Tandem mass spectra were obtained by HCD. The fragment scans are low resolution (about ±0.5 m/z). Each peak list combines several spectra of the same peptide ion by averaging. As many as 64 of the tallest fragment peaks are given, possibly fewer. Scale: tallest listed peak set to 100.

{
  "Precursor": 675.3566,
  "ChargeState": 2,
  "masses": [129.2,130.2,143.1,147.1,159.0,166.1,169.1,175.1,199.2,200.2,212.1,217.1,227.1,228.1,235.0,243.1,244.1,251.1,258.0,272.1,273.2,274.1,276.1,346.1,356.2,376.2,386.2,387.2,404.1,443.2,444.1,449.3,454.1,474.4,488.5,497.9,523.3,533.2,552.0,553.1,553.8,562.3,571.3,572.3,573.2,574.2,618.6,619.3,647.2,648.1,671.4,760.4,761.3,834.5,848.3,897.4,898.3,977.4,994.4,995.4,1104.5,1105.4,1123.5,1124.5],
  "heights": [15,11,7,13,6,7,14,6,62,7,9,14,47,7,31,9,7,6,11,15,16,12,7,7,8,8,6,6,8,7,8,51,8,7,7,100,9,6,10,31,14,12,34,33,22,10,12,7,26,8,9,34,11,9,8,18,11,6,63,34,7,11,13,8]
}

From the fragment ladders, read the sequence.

The precursor m/z of 675.3566 at charge 2+ translates to a neutral mass of 1348.699 Da.

y fragments, read from the C-terminus, starting with one water and one proton (19.018):
y1 147.1: +128.1 = K/Q
y2 276.1: +129.0 = E
y3 404.1: +128.0 = K/Q
y4 533.2: +129.1 = E
y5 647.2: +114.0 = N
y6 760.4: +113.2 = L/I
y7 897.4: +137.0 = H
y8 994.4: +97.0 = P
y9 1123.5: +129.1 = E
Remaining mass between the last y ion and MH+: 226.2 = a gap that may be E + P, or L/I + L/I (this step gives no order)

b series from the N-terminal end, starting value H+ (1.007):
b2 227.1: +226.1 = a gap that may be E + P, or L/I + L/I (this step gives no order)
b3 356.2: +129.1 = E

So far the sequence reads [226.1 Da]EPHLNE(K/Q)E(K/Q), with masses in place of the unread parts. Any L could be I.

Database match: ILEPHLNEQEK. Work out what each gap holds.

The gap of 226.1 is IL, calculated 226.168.
Whole peptide: calculated 1348.699 Da, measured 1348.699.

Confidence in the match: high, 99%
Identified fragments: 147.1 (y1), 276.1 (y2), 404.1 (y3), 533.2 (y4), 647.2 (y5), 760.4 (y6), 897.4 (y7), 449.3 (y7++), 994.4 (y8), 497.9 (y8++), 1123.5 (y9), 227.1 (b2), 356.2 (b3), 386.2 (y3-H2O), 977.4 (y8-NH3), 1105.4 (y9-H2O), 199.2 (a2), 648.1 (y5 M+1), 761.3 (y6 M+1), 898.3 (y7 M+1), 995.4 (y8 M+1), 1124.5 (y9 M+1)